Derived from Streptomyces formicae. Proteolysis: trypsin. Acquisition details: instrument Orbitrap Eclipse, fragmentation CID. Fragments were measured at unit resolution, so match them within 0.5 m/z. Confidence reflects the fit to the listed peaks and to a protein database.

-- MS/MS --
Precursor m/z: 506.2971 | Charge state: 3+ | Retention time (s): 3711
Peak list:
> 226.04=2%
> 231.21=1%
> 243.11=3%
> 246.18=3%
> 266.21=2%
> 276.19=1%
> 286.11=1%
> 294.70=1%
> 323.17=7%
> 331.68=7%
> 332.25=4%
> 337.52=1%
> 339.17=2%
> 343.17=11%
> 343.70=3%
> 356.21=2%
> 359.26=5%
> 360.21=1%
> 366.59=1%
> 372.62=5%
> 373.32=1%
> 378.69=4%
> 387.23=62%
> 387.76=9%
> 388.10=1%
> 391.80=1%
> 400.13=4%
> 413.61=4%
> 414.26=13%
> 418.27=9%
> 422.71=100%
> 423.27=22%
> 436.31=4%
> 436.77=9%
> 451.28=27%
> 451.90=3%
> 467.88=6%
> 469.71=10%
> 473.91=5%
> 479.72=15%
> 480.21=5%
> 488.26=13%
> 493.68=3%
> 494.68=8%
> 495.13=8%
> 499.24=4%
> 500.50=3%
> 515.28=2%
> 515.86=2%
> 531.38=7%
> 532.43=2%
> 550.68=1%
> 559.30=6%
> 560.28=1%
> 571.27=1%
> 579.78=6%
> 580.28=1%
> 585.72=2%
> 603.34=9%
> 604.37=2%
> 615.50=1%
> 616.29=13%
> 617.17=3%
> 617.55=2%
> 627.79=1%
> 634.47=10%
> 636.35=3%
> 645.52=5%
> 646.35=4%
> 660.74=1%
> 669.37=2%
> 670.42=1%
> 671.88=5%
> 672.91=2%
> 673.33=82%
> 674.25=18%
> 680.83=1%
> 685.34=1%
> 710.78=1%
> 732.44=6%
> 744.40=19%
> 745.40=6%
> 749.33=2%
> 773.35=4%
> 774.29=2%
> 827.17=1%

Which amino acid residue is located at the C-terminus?
Arginine (R)

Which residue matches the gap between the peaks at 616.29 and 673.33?
The gap is 57.04, which matches glycine (G), residue mass 57.02.

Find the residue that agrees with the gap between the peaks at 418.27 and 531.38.
Gap of 113.11 observed, consistent with residue mass 113.08 for leucine or isoleucine (L/I).

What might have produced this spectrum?
[TMTpro]-ILNQAGGAEIAR
Match probability: 99%
Also possible: nothing close

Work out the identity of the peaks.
{"y2": 246.18, "y3": 359.26, "y3 iso1": 360.21, "b4 2+": 387.23, "b1": 418.27, "b5 2+": 422.71, "y9 2+": 436.77, "b6 2+": 451.28, "b7 2+": 479.72, "y4": 488.26, "y10 2+": 493.68, "b2": 531.38, "b2 iso1": 532.43, "y5": 559.30, "y5 iso1": 560.28, "b9 2+": 579.78, "y6": 616.29, "y6 iso1": 617.17, "b10 2+": 636.35, "b3": 645.52, "b11 2+": 671.88, "y7": 673.33, "y7 iso1": 674.25, "y8": 744.40, "y8 iso1": 745.40}

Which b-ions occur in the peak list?
b1, b2, b3, b4, b5, b6, b7, b9, b10 and b11.

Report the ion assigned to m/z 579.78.
It is b9 2+ at m/z 579.78: the first 9 residues (ILNQAGGAE), charge 2+.

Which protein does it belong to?
Tellurium resistance protein TerD (KY5_3687, A0A291QB67), residues 131 to 142.